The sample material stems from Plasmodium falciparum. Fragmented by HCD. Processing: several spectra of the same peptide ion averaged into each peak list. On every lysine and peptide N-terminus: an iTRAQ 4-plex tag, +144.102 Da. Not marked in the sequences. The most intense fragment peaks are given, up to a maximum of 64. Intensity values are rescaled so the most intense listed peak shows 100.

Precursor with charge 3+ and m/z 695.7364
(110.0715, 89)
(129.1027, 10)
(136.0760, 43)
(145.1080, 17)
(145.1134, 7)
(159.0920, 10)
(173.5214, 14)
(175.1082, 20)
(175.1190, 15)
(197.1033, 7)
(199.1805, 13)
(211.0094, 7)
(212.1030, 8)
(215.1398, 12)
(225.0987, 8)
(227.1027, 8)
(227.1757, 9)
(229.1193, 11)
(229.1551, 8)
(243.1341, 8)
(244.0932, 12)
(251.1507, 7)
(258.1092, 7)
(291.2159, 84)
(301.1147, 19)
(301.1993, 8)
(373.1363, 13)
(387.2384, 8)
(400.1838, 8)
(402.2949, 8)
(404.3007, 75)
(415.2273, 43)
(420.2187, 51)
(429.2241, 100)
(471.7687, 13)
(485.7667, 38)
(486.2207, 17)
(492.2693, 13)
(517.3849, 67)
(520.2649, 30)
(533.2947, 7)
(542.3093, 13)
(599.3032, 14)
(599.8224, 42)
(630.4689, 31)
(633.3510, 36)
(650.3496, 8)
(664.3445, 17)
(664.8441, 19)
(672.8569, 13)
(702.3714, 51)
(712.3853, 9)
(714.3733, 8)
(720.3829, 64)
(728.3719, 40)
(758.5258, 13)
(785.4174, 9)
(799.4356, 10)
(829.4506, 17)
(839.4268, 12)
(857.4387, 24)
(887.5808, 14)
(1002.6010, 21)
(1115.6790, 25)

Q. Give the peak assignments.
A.
291.22  y1
404.30  y2
517.38  y3
630.47  y4
758.53  y5
1002.60  y7
1115.68  y8
520.26  b3
633.35  b4
720.38  b5
857.44  b6
429.22  b6^2
485.77  b7^2
542.31  b8^2
599.82  b9^2
664.34  b10^2
728.37  b11^2
702.37  b5-H2O
839.43  b6-H2O
420.22  b6-H2O^2
492.27  a3
829.45  a6
197.10  int. SH-CO
199.18  int. IL-CO
225.10  int. SH
227.18  int. IL
229.12  int. LD
251.15  int. HI
258.11  int. EQ
373.14  int. DEQ
486.22  int. LDEQ
110.07  immonium H
145.11  tag ion
664.84  b10^2+i

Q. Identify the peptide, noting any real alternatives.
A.
1) NNFISHILDEQIIIK: high, 99%

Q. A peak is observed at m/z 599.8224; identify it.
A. You are looking at b9^2 at m/z 599.8224, which corresponds to the first 9 residues (NNFISHILD), charge 2+.